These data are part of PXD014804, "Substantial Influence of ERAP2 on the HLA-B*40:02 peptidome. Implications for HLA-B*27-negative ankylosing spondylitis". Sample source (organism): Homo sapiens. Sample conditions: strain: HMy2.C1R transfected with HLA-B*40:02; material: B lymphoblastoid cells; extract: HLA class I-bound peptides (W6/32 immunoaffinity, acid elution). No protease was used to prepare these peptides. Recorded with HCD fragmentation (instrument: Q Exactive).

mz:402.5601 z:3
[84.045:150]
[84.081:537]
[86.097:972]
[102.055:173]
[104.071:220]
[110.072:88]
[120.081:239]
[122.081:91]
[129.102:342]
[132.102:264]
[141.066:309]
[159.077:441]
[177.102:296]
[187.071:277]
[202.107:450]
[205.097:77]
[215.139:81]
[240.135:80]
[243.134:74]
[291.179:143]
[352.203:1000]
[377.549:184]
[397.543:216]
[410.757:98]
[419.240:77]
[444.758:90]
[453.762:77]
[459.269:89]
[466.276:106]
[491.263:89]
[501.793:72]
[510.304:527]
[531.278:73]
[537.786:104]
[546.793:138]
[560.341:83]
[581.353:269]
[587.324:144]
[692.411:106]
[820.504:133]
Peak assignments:
m/z 132.102: y1 +L
m/z 692.411: y5
m/z 820.504: y6 +K
m/z 410.757: y6++
m/z 510.304: y8++ +AQ
m/z 187.071: b2 +GE
m/z 537.786: b9++
m/z 466.276: y7-NH3++
m/z 501.793: y8-NH3++
m/z 159.077: a2
m/z 84.045: imm E-H2O
m/z 84.081: imm K-NH3
m/z 86.097: imm L/I
m/z 102.055: imm E
m/z 120.081: imm F
Top candidate: GEAQKFREKL
Match probability: 0.90
Alternatives: none
Modifications: none
Calculated mass: 1204.6564 Da
Error: +1.7 ppm
Backbone bonds with an ion: 4 of 9
From protein: Antigen peptide transporter 1 (TAP1, Q03518)
Protein's organism: Homo sapiens